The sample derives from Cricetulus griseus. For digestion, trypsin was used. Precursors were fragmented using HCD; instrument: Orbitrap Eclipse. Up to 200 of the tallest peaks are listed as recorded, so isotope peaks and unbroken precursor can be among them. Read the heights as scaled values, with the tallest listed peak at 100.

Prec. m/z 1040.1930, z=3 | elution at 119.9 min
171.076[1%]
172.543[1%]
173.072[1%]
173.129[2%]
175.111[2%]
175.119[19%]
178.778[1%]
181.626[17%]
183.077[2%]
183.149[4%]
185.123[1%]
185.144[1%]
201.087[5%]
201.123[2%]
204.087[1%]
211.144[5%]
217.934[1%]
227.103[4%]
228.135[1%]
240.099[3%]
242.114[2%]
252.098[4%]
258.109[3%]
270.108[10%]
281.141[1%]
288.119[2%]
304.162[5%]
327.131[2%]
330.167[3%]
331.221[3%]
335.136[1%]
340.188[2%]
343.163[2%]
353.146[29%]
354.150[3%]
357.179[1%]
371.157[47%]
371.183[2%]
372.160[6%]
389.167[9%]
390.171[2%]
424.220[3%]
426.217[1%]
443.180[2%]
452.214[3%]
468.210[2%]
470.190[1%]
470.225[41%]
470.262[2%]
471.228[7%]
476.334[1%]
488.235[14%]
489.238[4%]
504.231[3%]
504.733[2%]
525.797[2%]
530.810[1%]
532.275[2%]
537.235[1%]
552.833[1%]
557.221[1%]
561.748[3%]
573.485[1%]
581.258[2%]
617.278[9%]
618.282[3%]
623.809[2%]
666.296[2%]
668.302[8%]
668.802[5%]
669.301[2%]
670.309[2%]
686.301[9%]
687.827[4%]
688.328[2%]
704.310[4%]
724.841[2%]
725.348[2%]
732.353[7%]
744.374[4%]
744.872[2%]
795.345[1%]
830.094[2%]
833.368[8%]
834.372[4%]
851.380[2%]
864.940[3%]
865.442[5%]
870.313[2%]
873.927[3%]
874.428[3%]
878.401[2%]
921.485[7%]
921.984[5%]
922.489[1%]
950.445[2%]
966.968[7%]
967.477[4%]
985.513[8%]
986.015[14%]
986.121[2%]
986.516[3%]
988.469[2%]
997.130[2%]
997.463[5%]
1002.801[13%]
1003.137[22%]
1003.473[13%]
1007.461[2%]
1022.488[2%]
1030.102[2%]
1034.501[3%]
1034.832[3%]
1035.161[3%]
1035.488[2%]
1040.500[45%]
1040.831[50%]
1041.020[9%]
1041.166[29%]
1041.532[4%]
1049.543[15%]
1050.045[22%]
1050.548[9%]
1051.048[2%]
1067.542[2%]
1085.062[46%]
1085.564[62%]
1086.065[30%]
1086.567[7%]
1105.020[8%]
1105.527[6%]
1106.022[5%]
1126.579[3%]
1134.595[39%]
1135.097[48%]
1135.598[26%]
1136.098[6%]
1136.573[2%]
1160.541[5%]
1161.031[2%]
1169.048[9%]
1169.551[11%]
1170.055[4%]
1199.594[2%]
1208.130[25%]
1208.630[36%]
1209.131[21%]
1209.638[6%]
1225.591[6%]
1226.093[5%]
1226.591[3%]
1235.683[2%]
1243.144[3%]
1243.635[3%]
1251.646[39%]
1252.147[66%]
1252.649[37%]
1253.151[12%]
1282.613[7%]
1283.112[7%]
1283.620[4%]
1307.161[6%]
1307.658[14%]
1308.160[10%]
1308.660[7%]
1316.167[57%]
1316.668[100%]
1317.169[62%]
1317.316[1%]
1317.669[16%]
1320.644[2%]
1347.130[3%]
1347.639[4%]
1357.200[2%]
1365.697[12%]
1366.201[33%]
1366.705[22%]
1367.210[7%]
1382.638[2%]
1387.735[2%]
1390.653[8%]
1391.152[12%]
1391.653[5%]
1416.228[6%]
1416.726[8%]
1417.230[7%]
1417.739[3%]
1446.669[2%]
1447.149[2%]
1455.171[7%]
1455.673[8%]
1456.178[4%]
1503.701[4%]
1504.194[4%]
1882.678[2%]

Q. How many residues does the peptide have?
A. Number of residues: 27.

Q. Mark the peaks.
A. 173.129 [int. TV-CO], 175.119 [y1], 183.077 [b2-H2O], 201.087 [b2], 201.123 [int. TV], 270.108 [b3-H2O], 288.119 [b3], 304.162 [y2], 330.167 [int. TVE], 371.157 [b4-H2O], 372.160 [b4-H2O iso1], 389.167 [b4], 390.171 [b4 iso1], 470.225 [b5-H2O], 471.228 [b5-H2O iso1], 488.235 [b5], 489.238 [b5 iso1], 532.275 [y4], 617.278 [b6], 618.282 [b6 iso1], 686.301 [b7-H2O], 687.827 [y11(2+)], 688.328 [y11(2+) iso1], 704.310 [b7], 732.353 [y6], 744.374 [y12(2+)], 744.872 [y12(2+) iso1], 833.368 [b8-H2O], 834.372 [b8-H2O iso1], 851.380 [b8], 864.940 [y14(2+)], 865.442 [y14(2+) iso1], 921.485 [y15(2+)], 921.984 [y15(2+) iso1], 922.489 [y15(2+) iso2], 950.445 [b9], 985.513 [y16(2+)], 986.015 [y16(2+) iso1], 986.516 [y16(2+) iso2], 1049.543 [y17(2+)], 1050.045 [y17(2+) iso1], 1050.548 [y17(2+) iso2], 1051.048 [y17(2+) iso3], 1085.062 [y18(2+)], 1085.564 [y18(2+) iso1], 1086.065 [y18(2+) iso2], 1086.567 [y18(2+) iso3], 1134.595 [y19(2+)], 1135.097 [y19(2+) iso1], 1135.598 [y19(2+) iso2], 1136.098 [y19(2+) iso3], 1208.130 [y20(2+)], 1208.630 [y20(2+) iso1], 1209.131 [y20(2+) iso2], 1209.638 [y20(2+) iso3], 1243.144 [y21-NH3(2+)], 1243.635 [y21-NH3(2+) iso1], 1251.646 [y21(2+)], 1252.147 [y21(2+) iso1], 1252.649 [y21(2+) iso2], 1253.151 [y21(2+) iso3], 1307.161 [y22-H2O(2+)], 1307.658 [y22-NH3(2+)], 1308.160 [y22-NH3(2+) iso1], 1308.660 [y22-NH3(2+) iso2], 1316.167 [y22(2+)], 1316.668 [y22(2+) iso1], 1317.169 [y22(2+) iso2], 1317.669 [y22(2+) iso3], 1357.200 [y23-NH3(2+)], 1365.697 [y23(2+)], 1366.201 [y23(2+) iso1], 1366.705 [y23(2+) iso2], 1367.210 [y23(2+) iso3], 1416.228 [y24(2+)], 1416.726 [y24(2+) iso1], 1417.230 [y24(2+) iso2], 1417.739 [y24(2+) iso3]

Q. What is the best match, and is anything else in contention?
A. (ac)-ASSTVESFVAQQLQLLELERDAEVEER
Conf.: 99%

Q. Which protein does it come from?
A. DNA-binding protein SMUBP-2 (Ighmbp2, G3IEZ7), residues 2 to 28.